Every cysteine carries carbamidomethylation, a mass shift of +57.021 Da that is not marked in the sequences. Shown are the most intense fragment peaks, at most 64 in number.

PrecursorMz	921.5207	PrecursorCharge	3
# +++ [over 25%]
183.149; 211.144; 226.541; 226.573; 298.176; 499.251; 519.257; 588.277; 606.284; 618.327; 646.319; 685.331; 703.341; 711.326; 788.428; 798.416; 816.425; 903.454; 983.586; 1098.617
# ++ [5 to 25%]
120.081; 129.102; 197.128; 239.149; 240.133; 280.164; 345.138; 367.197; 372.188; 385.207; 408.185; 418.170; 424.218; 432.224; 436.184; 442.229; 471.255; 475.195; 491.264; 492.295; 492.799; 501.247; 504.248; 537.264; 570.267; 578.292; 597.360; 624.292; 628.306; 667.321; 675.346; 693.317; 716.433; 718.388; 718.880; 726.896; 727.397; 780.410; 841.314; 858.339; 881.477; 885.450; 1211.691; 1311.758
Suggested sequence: QKDPVKWLLSQEVIDPGITALNLGK
Reliability: good, 90%
Competing matches: none close
Modified residues: none
Chemical formula: C126H208N32O37
Theoretical neutral mass: 2761.5378 Da
Precursor error: +0.9 ppm
Source protein: ABC transporter substrate-binding protein (CBS1_04840, A0ABX5QRL8)
Position in protein: 178-202
Order not fixed by the main ion series: Q1-D3, P4-E12, P16-I18, T19-K25
Explained peaks:
ion	m/z
y10	983.586
y11	1098.617
y12	1211.691
y7	716.433
y1-H2O	129.102
y10^2 iso1	492.799
b2-H2O	239.149
y10^2	492.295
b2-H2O^2	120.081
b2-NH3	240.133
b12-NH3^2	718.388
b12^2 iso1	727.397
b3	372.188
b12^2	726.896
b15-H2O^2	881.477

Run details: This one is from Fervidobacterium changbaicum. Sample conditions: strain: CBS-1; genome: CP026721. The proteins were cleaved with trypsin. MS/MS acquired on Orbitrap Exploris 480.